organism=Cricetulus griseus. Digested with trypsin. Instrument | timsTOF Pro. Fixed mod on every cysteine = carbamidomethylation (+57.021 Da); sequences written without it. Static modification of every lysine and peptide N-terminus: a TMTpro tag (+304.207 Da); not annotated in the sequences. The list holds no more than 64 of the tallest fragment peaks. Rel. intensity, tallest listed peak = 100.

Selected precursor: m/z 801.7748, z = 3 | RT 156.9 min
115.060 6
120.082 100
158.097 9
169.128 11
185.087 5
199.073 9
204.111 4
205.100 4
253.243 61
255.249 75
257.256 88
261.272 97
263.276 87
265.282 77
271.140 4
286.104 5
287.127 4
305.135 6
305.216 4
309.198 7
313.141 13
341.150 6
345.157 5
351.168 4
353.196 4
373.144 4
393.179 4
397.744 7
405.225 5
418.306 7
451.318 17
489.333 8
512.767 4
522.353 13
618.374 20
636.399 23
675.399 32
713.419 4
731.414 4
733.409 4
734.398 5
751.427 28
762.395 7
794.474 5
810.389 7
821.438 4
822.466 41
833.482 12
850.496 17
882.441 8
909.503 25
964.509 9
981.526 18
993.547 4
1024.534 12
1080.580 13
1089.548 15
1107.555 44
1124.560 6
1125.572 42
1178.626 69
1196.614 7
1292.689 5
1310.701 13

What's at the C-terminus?
Residue: lysine (K).

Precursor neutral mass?
2402.303 Da. Working: subtract the proton mass 1.00728 from the m/z, then multiply by 3.

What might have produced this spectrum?
IAEGFSDTALIMVDNAK
Match confidence: 99%

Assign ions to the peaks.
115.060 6 unknown
120.082 100 imm. F
158.097 9 unknown
169.128 11 unknown
185.087 5 unknown
199.073 9 unknown
204.111 4 unknown
205.100 4 unknown
253.243 61 unknown
255.249 75 unknown
257.256 88 unknown
261.272 97 unknown
263.276 87 unknown
265.282 77 unknown
271.140 4 unknown
286.104 5 unknown
287.127 4 unknown
305.135 6 unknown
305.216 4 intact tag
309.198 7 unknown
313.141 13 unknown
341.150 6 unknown
345.157 5 unknown
351.168 4 unknown
353.196 4 unknown
373.144 4 unknown
393.179 4 unknown
397.744 7 unknown
405.225 5 unknown
418.306 7 b1
451.318 17 y1
489.333 8 b2
512.767 4 unknown
522.353 13 y2
618.374 20 b3
636.399 23 y3
675.399 32 b4
713.419 4 unknown
731.414 4 unknown
733.409 4 y4-H2O
734.398 5 y4-NH3
751.427 28 y4
762.395 7 unknown
794.474 5 a5
810.389 7 unknown
821.438 4 unknown
822.466 41 b5
833.482 12 y5-NH3
850.496 17 y5
882.441 8 unknown
909.503 25 b6
964.509 9 y6-NH3
981.526 18 y6
993.547 4 unknown
1024.534 12 b7
1080.580 13 unknown
1089.548 15 unknown
1107.555 44 b8-H2O
1124.560 6 unknown
1125.572 42 b8
1178.626 69 unknown
1196.614 7 b9
1292.689 5 unknown
1310.701 13 unknown

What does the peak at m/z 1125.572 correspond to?
The peak at m/z 1125.572 is b8: the first 8 residues (IAEGFSDT), charge 1+.

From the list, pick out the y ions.
y1, y2, y3, y4, y5 and y6.

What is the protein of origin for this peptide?
MPN domain-containing protein (A0A8C2MY42), residues 115 to 131 (not unique: other genes encoding it, 1).

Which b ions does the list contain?
b1, b2, b3, b4, b5, b6, b7, b8 and b9.